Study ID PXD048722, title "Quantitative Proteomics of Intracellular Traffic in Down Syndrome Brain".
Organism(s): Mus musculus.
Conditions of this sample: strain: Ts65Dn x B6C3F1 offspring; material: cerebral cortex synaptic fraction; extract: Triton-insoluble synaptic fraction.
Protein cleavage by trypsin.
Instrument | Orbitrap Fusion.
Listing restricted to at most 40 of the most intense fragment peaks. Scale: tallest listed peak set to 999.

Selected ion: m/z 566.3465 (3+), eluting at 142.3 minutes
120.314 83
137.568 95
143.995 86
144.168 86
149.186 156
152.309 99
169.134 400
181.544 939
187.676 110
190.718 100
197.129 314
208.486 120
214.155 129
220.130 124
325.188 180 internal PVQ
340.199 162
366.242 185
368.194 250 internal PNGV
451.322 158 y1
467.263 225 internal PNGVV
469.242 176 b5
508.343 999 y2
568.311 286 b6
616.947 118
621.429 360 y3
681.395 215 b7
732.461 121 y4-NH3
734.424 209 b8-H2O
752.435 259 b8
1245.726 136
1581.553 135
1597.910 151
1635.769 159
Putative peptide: TPNGVVLAPVQLGK(tmtpro) (99%)
Share of listed intensity explained: 47%
Bond coverage: 7 of 13
Protein match: Cytoplasmic dynein 1 heavy chain 1 (Dync1h1, Q9JHU4)
Precursor neutral mass: 1696.018 Da
Order not fixed by the main ion series: T1-V5, P9-Q11